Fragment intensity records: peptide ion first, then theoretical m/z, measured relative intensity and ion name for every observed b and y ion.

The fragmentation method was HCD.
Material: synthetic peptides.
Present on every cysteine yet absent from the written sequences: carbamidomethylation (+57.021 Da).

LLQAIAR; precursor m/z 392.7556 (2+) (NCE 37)
175.119 539 y1
227.175 100 b2
246.156 280 y2
359.240 230 y3
430.277 629 y4
558.336 999 y5
671.420 260 y6

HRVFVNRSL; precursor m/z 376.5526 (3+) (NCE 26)
110.071 230 H immonium
132.102 60 y1
147.587 170 b2 2+
197.121 110 b3 2+
270.656 440 b4 2+
294.167 130 b2
294.677 20 y5 2+
320.190 160 b5 2+
375.235 100 y3
393.236 120 b3
455.262 40 b7 2+
489.278 999 y4
495.796 490 y8 2+
498.778 40 b8 2+
540.304 310 b4
588.346 400 y5
639.373 30 b5
735.415 100 y6
834.483 60 y7

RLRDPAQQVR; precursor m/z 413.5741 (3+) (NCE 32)
175.119 320 y1
213.650 60 b3 2+
270.192 20 b2
271.164 999 b4 2+
274.187 40 y2
402.246 80 y3
419.238 80 b7 2+
483.267 180 b8 2+
530.305 190 y4
532.802 60 b9 2+
541.320 50 b4
541.807 90 y9 2+
601.342 70 y5
698.394 739 y6

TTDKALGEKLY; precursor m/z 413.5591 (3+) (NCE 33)
182.081 999 y1
203.103 350 b2
295.165 440 y2
423.260 569 y3
446.225 120 b4
461.274 270 y8 2+
517.262 470 b5
518.787 200 y9 2+
529.298 270 b10 2+
552.303 130 y4
569.311 260 y10 2+
609.324 689 y5
687.367 30 b7
722.408 400 y6
793.445 400 y7
921.540 90 y8

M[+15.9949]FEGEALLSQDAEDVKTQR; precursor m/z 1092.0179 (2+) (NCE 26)
175.119 100 y1
295.111 140 b2
303.178 70 y2
404.225 240 y3
424.154 180 b3
481.175 40 b4
532.320 220 y4
610.218 130 b5
631.389 420 y5
681.255 230 b6
746.416 160 y6
751.894 30 y13 2+
787.413 100 y14 2+
794.339 350 b7
851.934 20 y15 2+
875.458 100 y7
880.445 220 y16 2+
890.409 20 b16 2+
907.423 260 b8
944.966 170 y17 2+
946.495 360 y8
994.455 70 b9
1018.500 40 y18 2+
1061.522 280 y9
1122.514 40 b10
1189.581 260 y10
1237.541 110 b11
1276.613 999 y11
1308.578 20 b12
1389.697 559 y12
1437.620 50 b13
1502.781 260 y13
1552.647 120 b14
1573.818 200 y14
1651.716 50 b15
1702.861 30 y15
1759.882 110 y16
1779.811 30 b16
1880.858 10 b17
1888.925 20 y17

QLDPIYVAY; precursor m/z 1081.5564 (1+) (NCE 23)
253.118 10 y2
357.177 50 b3
454.230 20 b4
515.250 50 y4
567.314 210 b5
725.387 300 y6
730.377 400 b6
829.445 999 b7
840.414 70 y7
900.483 539 b8